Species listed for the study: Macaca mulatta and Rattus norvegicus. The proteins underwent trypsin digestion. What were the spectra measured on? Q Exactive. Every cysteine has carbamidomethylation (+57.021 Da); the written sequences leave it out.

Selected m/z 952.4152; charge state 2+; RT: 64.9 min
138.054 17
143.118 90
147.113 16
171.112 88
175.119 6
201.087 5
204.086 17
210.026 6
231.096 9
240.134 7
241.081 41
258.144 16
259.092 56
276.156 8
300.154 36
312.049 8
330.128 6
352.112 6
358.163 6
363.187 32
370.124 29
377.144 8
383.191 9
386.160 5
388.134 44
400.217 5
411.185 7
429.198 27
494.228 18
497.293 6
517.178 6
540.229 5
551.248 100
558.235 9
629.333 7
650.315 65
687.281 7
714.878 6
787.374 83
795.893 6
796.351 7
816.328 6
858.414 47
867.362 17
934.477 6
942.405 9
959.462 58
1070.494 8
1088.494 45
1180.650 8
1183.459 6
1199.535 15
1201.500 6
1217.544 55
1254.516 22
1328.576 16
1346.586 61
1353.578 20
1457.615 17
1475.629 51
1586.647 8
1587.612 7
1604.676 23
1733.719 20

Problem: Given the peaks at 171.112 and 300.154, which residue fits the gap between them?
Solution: A gap of 129.042 fits glutamate (E), residue mass 129.043.

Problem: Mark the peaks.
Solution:
147.113 y1
276.156 y2
363.187 y3
494.228 y4
551.248 y5
650.315 y6
787.374 y7
858.414 y8
959.462 y9
1088.494 y10
1217.544 y11
1346.586 y12
1475.629 y13
1604.676 y14
1733.719 y15
867.362 y15^2
171.112 b2
300.154 b3
429.198 b4
558.235 b5
687.281 b6
816.328 b7
1254.516 b11
1353.578 b12
258.144 y2-H2O
1070.494 y10-H2O
1199.535 y11-H2O
1328.576 y12-H2O
1457.615 y13-H2O
1586.647 y14-H2O
411.185 b4-H2O
540.229 b5-H2O
143.118 a2
231.096 internal-ET
241.081 internal-EE-H2O
259.092 internal-EE
358.163 internal-VEE
370.124 internal-EEE-H2O
388.134 internal-EEE
517.178 internal-EEEE

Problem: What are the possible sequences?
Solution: AVEEEEEETAHVGMSEK - 99%

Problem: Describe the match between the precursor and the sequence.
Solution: Computed m/z 952.4149, giving +0.3 ppm error.